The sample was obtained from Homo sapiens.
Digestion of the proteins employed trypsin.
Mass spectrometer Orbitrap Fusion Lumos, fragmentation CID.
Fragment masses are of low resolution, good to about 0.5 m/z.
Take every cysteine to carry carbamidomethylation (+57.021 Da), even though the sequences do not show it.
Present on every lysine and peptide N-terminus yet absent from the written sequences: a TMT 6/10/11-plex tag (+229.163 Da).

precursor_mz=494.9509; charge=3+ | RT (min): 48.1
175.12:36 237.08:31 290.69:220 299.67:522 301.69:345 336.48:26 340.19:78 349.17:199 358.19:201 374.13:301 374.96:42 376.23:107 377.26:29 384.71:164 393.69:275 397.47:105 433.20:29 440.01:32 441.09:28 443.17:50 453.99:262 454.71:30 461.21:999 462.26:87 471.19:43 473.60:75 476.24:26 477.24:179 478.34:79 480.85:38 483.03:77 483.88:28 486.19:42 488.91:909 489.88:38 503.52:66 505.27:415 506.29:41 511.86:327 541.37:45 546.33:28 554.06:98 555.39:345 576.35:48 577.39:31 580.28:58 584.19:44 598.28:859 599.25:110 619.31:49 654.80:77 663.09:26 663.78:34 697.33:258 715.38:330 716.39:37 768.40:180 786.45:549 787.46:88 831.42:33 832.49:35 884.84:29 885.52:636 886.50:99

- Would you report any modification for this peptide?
  None to report.

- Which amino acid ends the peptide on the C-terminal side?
  R, arginine.

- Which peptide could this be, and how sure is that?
  AGFPLAVHSGAAR [99%]

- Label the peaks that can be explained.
  m/z 461.21: y5
m/z 488.91: prec-H2O^3+
m/z 598.28: y6
m/z 885.52: b7
m/z 786.45: b6
m/z 299.67: y6^2+
m/z 505.27: b3
m/z 555.39: b9^2+
m/z 301.69: b4^2+
m/z 715.38: b5
m/z 511.86: b8^2+
m/z 374.13: y4
m/z 393.69: b6^2+
m/z 697.33: y7
m/z 290.69: y6-H2O^2+
m/z 358.19: b2
m/z 349.17: y7^2+
m/z 768.40: y8
m/z 477.24: a3
m/z 384.71: y8^2+ or b6-H2O^2+
m/z 599.25: y6 iso1
m/z 886.50: b7 iso1
m/z 787.46: b6 iso1
m/z 462.26: y5 iso1
m/z 654.80: b12^2+
m/z 580.28: y6-H2O
m/z 619.31: b11^2+
m/z 374.96: y4 iso1
m/z 506.29: b3 iso1
m/z 716.39: b5 iso1
m/z 175.12: y1

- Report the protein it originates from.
  Peroxisomal trans-2-enoyl-CoA reductase (PECR, Q9BY49), residues 163 to 175.